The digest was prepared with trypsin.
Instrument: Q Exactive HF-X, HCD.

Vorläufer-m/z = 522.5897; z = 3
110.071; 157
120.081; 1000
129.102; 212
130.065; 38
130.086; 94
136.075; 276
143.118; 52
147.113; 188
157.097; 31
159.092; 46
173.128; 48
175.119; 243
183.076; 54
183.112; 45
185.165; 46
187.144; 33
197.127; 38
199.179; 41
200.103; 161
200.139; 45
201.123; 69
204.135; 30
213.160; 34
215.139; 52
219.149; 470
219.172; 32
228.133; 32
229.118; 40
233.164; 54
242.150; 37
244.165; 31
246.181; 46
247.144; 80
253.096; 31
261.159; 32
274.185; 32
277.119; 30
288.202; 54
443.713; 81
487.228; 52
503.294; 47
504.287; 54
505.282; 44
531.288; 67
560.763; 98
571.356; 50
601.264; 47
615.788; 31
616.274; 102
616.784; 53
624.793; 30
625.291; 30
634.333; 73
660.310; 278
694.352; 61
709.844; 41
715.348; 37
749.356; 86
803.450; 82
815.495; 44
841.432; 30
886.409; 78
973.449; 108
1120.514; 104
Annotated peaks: y1 +R at 175.119, y2 +L at 288.202, y4 +SQ at 503.294, y5 +M at 634.333, y6 +D at 749.356, y7 2+ +H at 443.713, y8 +S at 973.449, y8 2+ at 487.228, y9 +F at 1120.514, y9 2+ at 560.763, y10 2+ +Q at 624.793, y11 2+ +A at 660.310, y12 2+ +V at 709.844, b2 +FV at 247.144, y10-H2O 2+ at 615.788, y10-NH3 2+ at 616.274, a2 at 219.149, int AQ at 200.103, int QL at 242.150, immonium H at 110.071, immonium F at 120.081, y10 2+ iso1 at 625.291
Peptide call: FVAQFSHDMSQLR
Confidence: high
Not ruled out: none
Elemental formula: C69H104N20O20S; Monoisotopic mass: 1564.7456 Da; Error: +1.0 ppm; Intensity explained: 58%; Cleavages seen: 11 of 12; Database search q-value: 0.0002; Order taken from the database: S10-Q11